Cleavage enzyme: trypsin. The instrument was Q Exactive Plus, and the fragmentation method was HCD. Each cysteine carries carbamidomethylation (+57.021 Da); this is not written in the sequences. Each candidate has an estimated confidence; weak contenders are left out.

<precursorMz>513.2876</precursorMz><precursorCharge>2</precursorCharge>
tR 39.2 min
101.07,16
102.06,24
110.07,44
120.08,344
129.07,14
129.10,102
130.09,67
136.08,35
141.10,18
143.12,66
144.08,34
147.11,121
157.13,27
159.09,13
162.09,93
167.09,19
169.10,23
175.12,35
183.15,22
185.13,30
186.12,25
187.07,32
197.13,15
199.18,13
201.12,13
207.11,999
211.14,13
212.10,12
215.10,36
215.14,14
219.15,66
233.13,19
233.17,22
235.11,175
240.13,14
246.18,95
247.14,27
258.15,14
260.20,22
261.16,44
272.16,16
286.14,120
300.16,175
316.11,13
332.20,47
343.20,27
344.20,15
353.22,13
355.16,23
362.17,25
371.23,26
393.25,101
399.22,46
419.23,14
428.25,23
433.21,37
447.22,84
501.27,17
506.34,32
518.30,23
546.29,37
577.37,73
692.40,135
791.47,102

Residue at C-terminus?
K, that is, lysine.

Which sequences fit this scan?
SFVDALFVK (prob. 99%)

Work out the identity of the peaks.
m/z 207.11: a2
m/z 120.08: immonium F
m/z 300.16: int DAL
m/z 235.11: b2
m/z 692.40: y6
m/z 147.11: y1
m/z 286.14: int VDA
m/z 129.10: y1-H2O
m/z 791.47: y7
m/z 393.25: y3
m/z 246.18: y2
m/z 447.22: int DALF
m/z 577.37: y5
m/z 130.09: y1-NH3
m/z 219.15: int FV-CO
m/z 332.20: int ALF
m/z 399.22: int VDAL
m/z 261.16: int LF
m/z 433.21: int FVDA
m/z 215.10: int VD
m/z 187.07: int DA
m/z 506.34: y4
m/z 185.13: int AL
m/z 247.14: int FV
m/z 157.13: int AL-CO
m/z 362.17: int FVD
m/z 233.17: int LF-CO

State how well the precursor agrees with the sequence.
theoretical_mz=513.2869; error=+1.3 ppm.

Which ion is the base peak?
Assignment for m/z 207.11: a2, i.e. the first 2 residues (SF), charge 1+, minus CO.

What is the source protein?
Signal recognition particle receptor FtsY (ftsY, A0AA91I556, Methylomonas koyamae), residues 644 to 652.